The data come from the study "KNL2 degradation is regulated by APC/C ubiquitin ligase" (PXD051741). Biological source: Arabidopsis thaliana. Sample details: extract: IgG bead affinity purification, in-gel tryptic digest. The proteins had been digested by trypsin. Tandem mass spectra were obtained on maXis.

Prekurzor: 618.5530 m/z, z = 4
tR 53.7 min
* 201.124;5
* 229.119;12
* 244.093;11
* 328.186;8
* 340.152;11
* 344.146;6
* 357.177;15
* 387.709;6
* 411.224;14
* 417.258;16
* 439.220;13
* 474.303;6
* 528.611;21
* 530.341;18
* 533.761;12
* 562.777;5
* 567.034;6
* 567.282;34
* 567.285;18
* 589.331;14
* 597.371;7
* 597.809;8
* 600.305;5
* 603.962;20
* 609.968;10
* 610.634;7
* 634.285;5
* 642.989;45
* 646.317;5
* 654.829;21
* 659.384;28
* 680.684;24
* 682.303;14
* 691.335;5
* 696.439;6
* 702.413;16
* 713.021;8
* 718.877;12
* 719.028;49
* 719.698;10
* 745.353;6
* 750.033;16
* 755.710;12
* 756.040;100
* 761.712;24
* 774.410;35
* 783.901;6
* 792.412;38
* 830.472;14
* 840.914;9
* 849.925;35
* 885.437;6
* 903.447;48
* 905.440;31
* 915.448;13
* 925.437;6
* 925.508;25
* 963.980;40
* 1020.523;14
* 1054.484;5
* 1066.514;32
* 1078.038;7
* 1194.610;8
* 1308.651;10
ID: GMQDLVEDFKNKYEDEINKR
ID confidence: 0.99
Other contenders: nothing close
Molecular formula: C106H167N29O37S
Error: +1.2 ppm
Bonds covered: 16 of 19
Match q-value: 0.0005
Source protein: Keratin, type II cytoskeletal 6A (KRT6A, P02538)
Protein's organism: Homo sapiens
Precursor neutral mass: 2470.183 Da
Order not shown by the fragments: G1-M2, N18-R20
Fragment assignments: {"201.124": "internal-DL-CO", "229.119": "internal-DL", "244.093": "internal-QD", "328.186": "internal-DLV", "344.146": "internal-VED", "357.177": "internal-QDL", "387.709": "y(6)++", "417.258": "y(3)+", "528.611": "y(12)+++", "530.341": "y(4)+", "533.761": "y(8)++", "597.809": "y(9)++", "609.968": "y(14)+++", "642.989": "y(15)+++", "646.317": "y(10)-NH3++", "654.829": "y(10)++", "659.384": "y(5)+", "680.684": "y(16)+++", "718.877": "y(11)++", "719.028": "y(17)+++", "761.712": "y(18)+++", "774.410": "y(6)+", "783.901": "y(12)-NH3++", "792.412": "y(12)++", "840.914": "y(13)-H2O++", "849.925": "y(13)++", "885.437": "y(7)-H2O+", "903.447": "y(7)+", "905.440": "y(14)-H2O++", "963.980": "y(15)++", "1020.523": "y(16)++", "1066.514": "y(8)+", "1078.038": "y(17)++", "1194.610": "y(9)+", "1308.651": "y(10)+"}